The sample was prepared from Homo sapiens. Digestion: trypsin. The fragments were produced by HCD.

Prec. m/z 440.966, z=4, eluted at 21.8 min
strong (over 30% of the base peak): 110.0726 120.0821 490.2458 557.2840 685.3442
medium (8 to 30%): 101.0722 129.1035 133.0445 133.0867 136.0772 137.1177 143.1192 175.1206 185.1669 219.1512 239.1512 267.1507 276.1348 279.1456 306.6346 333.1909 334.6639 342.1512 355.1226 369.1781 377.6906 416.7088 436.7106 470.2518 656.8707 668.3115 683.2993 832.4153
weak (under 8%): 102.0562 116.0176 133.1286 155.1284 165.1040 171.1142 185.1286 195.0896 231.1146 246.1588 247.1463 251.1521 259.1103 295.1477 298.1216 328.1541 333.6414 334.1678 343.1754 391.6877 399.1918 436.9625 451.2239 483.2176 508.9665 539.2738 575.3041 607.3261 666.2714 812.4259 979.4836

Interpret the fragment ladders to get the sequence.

The uncharged mass of the precursor at m/z 440.966 (4+) is 1759.835 Da.

Beginning at water plus a proton (19.018), read the y ions from the C-terminus:
y1 175.1206: +156.1028 = R
y2 246.1588: +71.0382 = A
y3 333.1909: +87.0321 = S
y4 470.2518: +137.0609 = H
y5 557.2840: +87.0322 = S
y6 685.3442: +128.0602 = Q
y7 832.4153: +147.0711 = F
y8 979.4836: +147.0683 = F
Last y ion to whole peptide (MH+): 781.36 = a gap of unknown composition

Take a proton (1.007) as the start and read the b series from the N-terminus:
b? 355.1226: +354.1153 = a gap of unknown composition
b? 483.2176: +128.0950 = K
b? 683.2993: +200.0817 = a gap consistent with A + E

Given the precursor mass, the b ion at 683.2993 and the y ion at 979.4836 break bonds that are 99.07 apart: V

The steps fix <gap 354.1153>K<gap 200.0817>VFFQSHSAR, where a mass stands for residues that they leave open.

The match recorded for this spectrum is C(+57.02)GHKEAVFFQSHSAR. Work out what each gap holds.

354.1153 = C(+57.02)GH (calculated 354.111)
200.0817 = EA (calculated 200.080)
The peptide's calculated mass is 1759.821 Da.

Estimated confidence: very high, 99%
Peaks accounted for:
- 101.0722: imm Q
- 102.0562: imm E
- 110.0726: imm H
- 120.0821: imm F
- 133.0445: a1
- 143.1192: int. AV-CO
- 171.1142: int. AV
- 175.1206: y1
- 195.0896: int. GH
- 219.1512: int. VF-CO
- 246.1588: y2
- 247.1463: int. VF
- 267.1507: int. FF-CO
- 276.1348: int. FQ
- 279.1456: y5²⁺
- 295.1477: int. FF
- 298.1216: b5-NH3²⁺
- 306.6346: b5²⁺
- 333.1909: y3
- 333.6414: b6-NH3²⁺
- 334.1678: y6-H2O²⁺
- 334.6639: y6-NH3²⁺
- 342.1512: b6²⁺
- 343.1754: y6²⁺
- 355.1226: b3
- 391.6877: b7²⁺
- 416.7088: y7²⁺
- 436.7106: precursor-NH3⁴⁺
- 436.9625: precursor-NH3⁴⁺ M+1
- 470.2518: y4
- 483.2176: b4
- 490.2458: y8²⁺
- 539.2738: y5-H2O
- 557.2840: y5
- 575.3041: y10²⁺
- 666.2714: b6-NH3
- 668.3115: y6-NH3
- 683.2993: b6
- 685.3442: y6
- 832.4153: y7
- 979.4836: y8